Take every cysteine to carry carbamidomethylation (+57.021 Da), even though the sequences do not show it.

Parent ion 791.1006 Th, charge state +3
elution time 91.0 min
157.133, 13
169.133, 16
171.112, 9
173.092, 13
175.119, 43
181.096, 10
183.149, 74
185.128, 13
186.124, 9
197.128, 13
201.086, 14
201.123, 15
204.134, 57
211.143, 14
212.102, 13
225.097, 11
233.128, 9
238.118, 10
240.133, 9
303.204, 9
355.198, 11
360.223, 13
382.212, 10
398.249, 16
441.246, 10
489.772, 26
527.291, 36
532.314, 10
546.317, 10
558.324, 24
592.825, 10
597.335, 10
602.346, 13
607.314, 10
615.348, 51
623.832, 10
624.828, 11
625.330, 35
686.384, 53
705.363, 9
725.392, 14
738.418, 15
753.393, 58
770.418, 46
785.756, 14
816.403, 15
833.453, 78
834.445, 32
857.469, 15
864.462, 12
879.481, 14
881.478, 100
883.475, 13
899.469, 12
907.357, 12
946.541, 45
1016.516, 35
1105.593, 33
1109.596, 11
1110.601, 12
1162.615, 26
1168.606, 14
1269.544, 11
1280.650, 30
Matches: {"AGLREPEKPIGNYLFAGPTGVGK": "high, 90%"}
Chemical formula: C108H171N29O31 | Calculated monoisotopic mass: 2370.2696 Da | Backbone bonds with an ion: 15 of 22 | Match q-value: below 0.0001 | Source protein: ATP-dependent Clp protease, ATP-binding subunit ClpA (clpA, Q5LNN4) | Position in protein: 491-513 | Organism: Ruegeria pomeroyi | Precursor neutral mass: 2370.280 Da
Fragment ions:
204.134  y2
303.204  y3
360.223  y4
558.324  y6
615.348  y7
686.384  y8
833.453  y9
946.541  y10
1109.596  y11
1280.650  y13
398.249  b4
527.291  b5
753.393  b7
881.478  b8
441.246  b8^2
489.772  b9^2
546.317  b10^2
186.124  y2-18
597.335  y7-18
607.314  b6-17
864.462  b8-17
834.445  b15-18^2
725.392  a7
171.112  int GL
183.149  int PI-28
211.143  int PI
355.198  int PEK
382.212  int PIGN
1110.601  y11 isotope

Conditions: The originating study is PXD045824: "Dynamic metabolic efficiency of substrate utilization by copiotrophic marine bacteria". Species listed for the study: Alteromonas macleodii and Ruegeria pomeroyi DSS-3. The proteins underwent trypsin digestion. Spectra from Orbitrap Fusion.